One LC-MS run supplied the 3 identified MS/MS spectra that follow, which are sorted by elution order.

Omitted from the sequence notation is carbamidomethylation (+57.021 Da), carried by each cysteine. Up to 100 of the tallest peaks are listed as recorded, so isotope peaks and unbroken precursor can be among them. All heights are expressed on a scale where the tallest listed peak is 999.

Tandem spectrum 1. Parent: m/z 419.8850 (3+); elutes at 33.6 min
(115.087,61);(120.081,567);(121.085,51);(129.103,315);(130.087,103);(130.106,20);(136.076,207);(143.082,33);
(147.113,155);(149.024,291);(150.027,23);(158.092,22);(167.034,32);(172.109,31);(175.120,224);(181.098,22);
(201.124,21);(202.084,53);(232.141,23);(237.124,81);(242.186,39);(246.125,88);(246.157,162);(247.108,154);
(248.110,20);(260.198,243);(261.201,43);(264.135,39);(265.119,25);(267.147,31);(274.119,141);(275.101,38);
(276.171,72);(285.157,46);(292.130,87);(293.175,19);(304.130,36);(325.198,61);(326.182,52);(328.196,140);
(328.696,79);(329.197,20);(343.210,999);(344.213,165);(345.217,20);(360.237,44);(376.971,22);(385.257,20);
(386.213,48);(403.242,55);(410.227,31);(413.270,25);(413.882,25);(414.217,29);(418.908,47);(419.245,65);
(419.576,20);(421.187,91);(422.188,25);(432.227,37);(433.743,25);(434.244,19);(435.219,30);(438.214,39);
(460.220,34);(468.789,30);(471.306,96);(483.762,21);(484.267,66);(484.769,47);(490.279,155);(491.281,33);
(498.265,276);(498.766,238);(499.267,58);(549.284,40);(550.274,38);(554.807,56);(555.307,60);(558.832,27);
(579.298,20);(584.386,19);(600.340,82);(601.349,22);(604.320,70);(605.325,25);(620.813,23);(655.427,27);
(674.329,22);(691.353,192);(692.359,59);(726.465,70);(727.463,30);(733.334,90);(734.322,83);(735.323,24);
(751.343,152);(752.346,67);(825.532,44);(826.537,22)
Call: QYFKSNFPAR [confident]
Modifications: none | Molecular formula: C59H84N16O15 | Theoretical neutral mass: 1256.6302 Da | Share of listed intensity explained: 47% | Protein match: 2-iminobutanoate/2-iminopropanoate deaminase (RIDA, P52758) | Residues: 98-107 | Taxon: Homo sapiens | Order taken from the database: Q1-Y2
Ion assignments:
120.081: immonium F
121.085: immonium F isotope
136.076: immonium Y
158.092: y1-NH3
172.109: y3^2
175.120: y1
202.084: int(SN)
246.157: y2
264.135: a2
274.119: b2-H2O
275.101: b2-NH3
276.171: int(FK)
292.130: b2
325.198: y3-H2O
326.182: y3-NH3
343.210: y3
344.213: y3 isotope
345.217: y3 2nd isotope
410.227: y7^2
413.882: precursor-H2O^3
414.217: precursor-H2O^3 isotope
483.762: y8^2
490.279: y4
491.281: y4 isotope
549.284: b4-H2O
604.320: y5
605.325: y5 isotope
674.329: y6-NH3
691.353: y6
692.359: y6 isotope
751.343: b6-NH3
752.346: b6-NH3 isotope

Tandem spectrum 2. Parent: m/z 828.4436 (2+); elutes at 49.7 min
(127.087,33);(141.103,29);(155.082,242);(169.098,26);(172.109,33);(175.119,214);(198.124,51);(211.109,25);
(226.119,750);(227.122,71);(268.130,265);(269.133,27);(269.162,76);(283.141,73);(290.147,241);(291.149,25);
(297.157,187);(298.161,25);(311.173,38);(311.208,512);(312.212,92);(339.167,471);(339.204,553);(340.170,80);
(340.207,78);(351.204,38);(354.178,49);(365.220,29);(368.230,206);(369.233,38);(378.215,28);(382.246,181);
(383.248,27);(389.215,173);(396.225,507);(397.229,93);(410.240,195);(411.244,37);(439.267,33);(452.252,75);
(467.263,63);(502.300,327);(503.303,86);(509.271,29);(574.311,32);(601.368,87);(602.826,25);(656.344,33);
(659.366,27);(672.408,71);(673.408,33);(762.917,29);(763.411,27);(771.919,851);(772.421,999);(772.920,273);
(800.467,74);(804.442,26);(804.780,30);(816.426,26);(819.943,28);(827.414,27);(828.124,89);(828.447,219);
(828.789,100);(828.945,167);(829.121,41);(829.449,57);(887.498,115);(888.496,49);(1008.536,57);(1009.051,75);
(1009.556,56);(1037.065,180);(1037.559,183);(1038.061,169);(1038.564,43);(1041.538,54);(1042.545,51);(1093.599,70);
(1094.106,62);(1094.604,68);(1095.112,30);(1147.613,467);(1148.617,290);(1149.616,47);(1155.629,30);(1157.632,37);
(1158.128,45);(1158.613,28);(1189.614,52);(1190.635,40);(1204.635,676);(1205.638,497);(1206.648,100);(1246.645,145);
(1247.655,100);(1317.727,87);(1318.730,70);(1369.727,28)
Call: (ac)-APGAIGPYSQAVLVDR [confident]
Modifications: acetylation on the N-terminus | Molecular formula: C74H118N20O23 | Theoretical neutral mass: 1654.8679 Da | Share of listed intensity explained: 71% | Protein match: 2-iminobutanoate/2-iminopropanoate deaminase (RIDA, P52758) | Residues: 14-29 | Taxon: Homo sapiens | Order taken from the database: P7-Y8
Ion assignments:
127.087: int(PG-CO)
155.082: int(PG)
175.119: y1
211.109: b2
226.119: int(PGA)
227.122: int(PGA) isotope
268.130: b3
269.133: b3 isotope
290.147: y2
291.149: y2 isotope
311.173: a4
339.167: b4
339.204: int(PGAI)
340.170: b4 isotope
340.207: int(PGAI) isotope
389.215: y3
396.225: int(PGAIG)
397.229: int(PGAIG) isotope
452.252: b5
502.300: y4
503.303: y4 isotope
509.271: b6
574.311: y10^2
601.368: y5
602.826: y11^2
659.366: y12^2
672.408: y6
673.408: y6 isotope
762.917: y15-H2O^2
771.919: y15^2
772.421: y15^2 isotope
772.920: y15^2 2nd isotope
800.467: y7
828.447: precursor^2
828.945: precursor^2 isotope
829.449: precursor^2 2nd isotope
887.498: y8
888.496: y8 isotope
1147.613: y10
1148.617: y10 isotope
1149.616: y10 2nd isotope
1204.635: y11
1205.638: y11 isotope
1206.648: y11 2nd isotope
1317.727: y12
1318.730: y12 isotope

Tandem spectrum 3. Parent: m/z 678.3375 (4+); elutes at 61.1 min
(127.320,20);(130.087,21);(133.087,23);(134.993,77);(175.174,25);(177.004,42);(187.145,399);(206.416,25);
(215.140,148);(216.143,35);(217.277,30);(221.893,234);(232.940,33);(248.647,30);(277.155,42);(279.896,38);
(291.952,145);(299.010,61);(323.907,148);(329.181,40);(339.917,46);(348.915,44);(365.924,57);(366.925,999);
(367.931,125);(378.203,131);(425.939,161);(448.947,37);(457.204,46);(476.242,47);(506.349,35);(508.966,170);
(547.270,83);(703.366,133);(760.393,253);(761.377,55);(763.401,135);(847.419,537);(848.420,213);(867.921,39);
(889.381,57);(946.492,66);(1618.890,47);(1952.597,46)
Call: TIYISGQIGM(ox)DPSSGQLVSGGVAEEAK [fairly confident]
Modifications: oxidation on M10 | Molecular formula: C115H188N30O43S | Theoretical neutral mass: 2709.3167 Da | Share of listed intensity explained: 45% | Protein match: 2-iminobutanoate/2-iminopropanoate deaminase (RIDA, P52758) | Residues: 30-56 | Taxon: Homo sapiens | Order taken from the database: T1-I2, I4-Q7, I8-L17, G21-V22, E24-K27
Ion assignments:
130.087: y1-NH3
187.145: a2
215.140: b2
216.143: b2 isotope
277.155: int(IY)
329.181: y3-H2O
378.203: b3
457.204: int(PSSGQ)
476.242: y4
547.270: y5
703.366: y7
760.393: y8
763.401: b7
847.419: y9
848.420: y9 isotope
946.492: y10

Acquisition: organism=Homo sapiens. The digesting enzyme was trypsin. Peptide fragmentation: HCD.